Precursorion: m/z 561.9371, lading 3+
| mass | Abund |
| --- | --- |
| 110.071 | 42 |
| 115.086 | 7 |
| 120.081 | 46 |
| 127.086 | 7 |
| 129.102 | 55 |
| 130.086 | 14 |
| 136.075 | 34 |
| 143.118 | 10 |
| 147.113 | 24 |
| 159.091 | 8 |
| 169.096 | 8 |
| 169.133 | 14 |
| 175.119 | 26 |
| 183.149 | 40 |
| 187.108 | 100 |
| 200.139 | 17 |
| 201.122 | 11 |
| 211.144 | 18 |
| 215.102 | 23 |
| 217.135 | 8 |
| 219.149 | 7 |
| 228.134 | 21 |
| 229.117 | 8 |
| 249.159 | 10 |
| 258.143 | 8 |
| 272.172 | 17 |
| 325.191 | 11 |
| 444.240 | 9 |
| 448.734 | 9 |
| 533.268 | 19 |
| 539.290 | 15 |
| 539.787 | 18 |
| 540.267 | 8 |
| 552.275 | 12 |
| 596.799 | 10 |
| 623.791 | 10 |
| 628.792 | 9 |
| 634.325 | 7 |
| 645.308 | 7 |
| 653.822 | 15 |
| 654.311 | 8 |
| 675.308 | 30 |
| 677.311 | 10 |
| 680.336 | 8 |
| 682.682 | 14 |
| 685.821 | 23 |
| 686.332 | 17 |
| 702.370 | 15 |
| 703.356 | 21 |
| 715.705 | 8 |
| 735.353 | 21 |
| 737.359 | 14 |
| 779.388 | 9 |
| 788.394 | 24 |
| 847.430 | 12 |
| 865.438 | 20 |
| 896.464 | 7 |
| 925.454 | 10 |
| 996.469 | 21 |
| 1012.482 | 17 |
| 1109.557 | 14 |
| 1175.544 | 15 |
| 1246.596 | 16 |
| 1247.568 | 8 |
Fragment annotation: 110.071 (imm H); 120.081 (imm F); 129.102 (y1-H2O); 130.086 (y1-NH3); 136.075 (imm Y); 147.113 (y1); 187.108 (a2); 215.102 (b2); 217.135 (y3-NH3(2+)); 596.799 (y9-CH4SO(2+)); 628.792 (y9(2+)); 653.822 (y10-CH4SO(2+)); 677.311 (y10-NH3(2+)); 685.821 (y10(2+)); 702.370 (y5); 703.356 (y11-CH4SO(2+)); 735.353 (y11(2+)); 847.430 (y6-H2O); 865.438 (y6); 996.469 (y7); 1109.557 (y8)
Best hit: DVVNM[Oxidation]LMYHDRFK (0.98)
Modifications: oxidation on M5
Calculated monoisotopic mass: 1682.7909 Da
Bonds covered: 8 of 12
From protein: Glycogen phosphorylase, brain form (Pygb, Q8CI94)
Protein's organism: Mus musculus
Observed mass: 1682.789 Da
Order taken from the database: D1-V2, H9-F12

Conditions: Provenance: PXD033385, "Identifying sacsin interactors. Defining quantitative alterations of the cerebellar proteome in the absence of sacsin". Organisms in this study: Homo sapiens and Mus musculus. Sample conditions: strain: C57BL/6; material: cerebellum; genotype: Sacs knockout; extract: whole tissue lysate (8 M urea); method: Orbitrap Exploris 480. Proteolytic enzyme: trypsin. Fragmentation was carried out by HCD.